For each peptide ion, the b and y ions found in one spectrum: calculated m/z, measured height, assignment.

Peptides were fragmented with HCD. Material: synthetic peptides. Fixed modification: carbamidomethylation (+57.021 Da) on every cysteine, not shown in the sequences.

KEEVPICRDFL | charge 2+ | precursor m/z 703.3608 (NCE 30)
258.145 10 b2+
387.187 9 b3+
460.737 5 y7++
486.256 22 b4+
550.298 2 y4+
564.279 7 b9++
637.814 4 b10++
696.393 1 b6+
710.329 5 y5+
823.413 3 y6+
920.466 100 y7+
1019.534 11 y8+
1148.577 14 y9+
1277.620 12 y10+

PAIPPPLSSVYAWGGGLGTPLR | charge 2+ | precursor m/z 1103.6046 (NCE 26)
169.097 2 b2+
282.181 2 b3+
288.203 1 y2+
379.234 2 b4+
827.473 1 y9+
865.965 1 y17++
914.491 7 y18++
963.018 100 y19++
1019.560 3 y20++
1247.653 2 y12+
1730.922 1 y17+
1827.975 3 y18+
1925.028 3 y19+

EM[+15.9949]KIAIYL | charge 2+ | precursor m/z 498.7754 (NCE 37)
132.102 100 y1+
277.085 14 b2+
295.165 99 y2+
405.180 8 b3+
518.264 14 b4+
589.301 24 b5+
592.370 14 y5+
702.385 5 b6+
720.465 2 y6+

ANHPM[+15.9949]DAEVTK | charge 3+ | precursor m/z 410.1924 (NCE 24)
147.113 32 y1+
174.118 3 y3++
186.087 6 b2+
248.160 44 y2+
284.121 8 b5++
323.146 26 b3+
341.634 32 b6++
347.229 45 y3+
377.153 14 b7++
405.189 3 y7++
420.199 3 b4+
441.674 4 b8++
453.715 58 y8++
476.271 69 y4+
522.245 36 y9++
547.309 25 y5+
567.234 12 b5+
579.266 100 y10++
662.336 25 y6+
682.261 34 b6+
753.298 11 b7+
809.371 3 y7+
882.341 12 b8+
906.424 25 y8+
981.409 3 b9+

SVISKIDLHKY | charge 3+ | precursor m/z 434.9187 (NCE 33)
182.081 9 y1+
187.108 47 b2+
224.121 2 y3++
280.663 7 y4++
300.192 2 b3+
310.176 47 y2+
447.235 30 y3+
458.766 37 y7++
502.282 100 y8++
558.824 76 y9++
560.319 21 y4+
608.358 15 y10++
675.346 36 y5+
743.430 3 b7+
788.430 50 y6+
916.525 17 y7+
1003.557 30 y8+

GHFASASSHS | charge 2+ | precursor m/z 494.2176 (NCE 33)
106.050 4 y1+
195.088 100 b2+
243.109 23 y2+
330.141 10 y3+
342.156 29 b3+
413.193 8 b4+
417.173 7 y4+
465.707 4 y9++
488.210 7 y5+
500.225 2 b5+
571.262 2 b6+
575.242 12 y6+
646.279 23 y7+
745.326 4 b8+
793.348 37 y8+

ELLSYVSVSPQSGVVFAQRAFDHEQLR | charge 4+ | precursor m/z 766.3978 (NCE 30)
175.119 5 y1+
243.134 50 b2+
356.218 12 b3+
416.262 1 y3+
443.250 6 b4+
539.615 1 y13+++
586.302 1 y9++
591.645 1 y15+++
606.313 6 b5+
650.331 1 y10++
663.341 6 y17+++
682.363 41 y5+
685.850 9 y11++
695.692 100 y18+++
705.382 6 b6+
724.703 45 y19+++
759.384 24 y12++
786.737 6 y21+++
792.414 3 b7+
797.390 1 y6+
808.918 28 y13++
819.759 4 y22+++
858.452 10 y14++
886.963 36 y15++
930.479 71 y16++
994.508 24 y17++
1015.496 1 y8+
1043.035 96 y18++
1086.551 73 y19++
1136.085 12 y20++
1171.597 4 y9+
1179.601 32 y21++
1229.135 5 y22++

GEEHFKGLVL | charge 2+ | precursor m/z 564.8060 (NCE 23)
132.102 6 y1+
187.071 4 b2+
231.170 13 y2+
316.114 1 b3+
407.253 8 y7++
449.725 12 b8++
453.173 7 b4+
471.774 17 y8++
499.259 100 b9++
529.371 3 y5+
536.295 2 y9++
600.241 5 b5+
676.439 9 y6+
728.336 5 b6+
785.358 3 b7+
813.498 5 y7+
898.442 21 b8+
942.541 2 y8+
997.510 9 b9+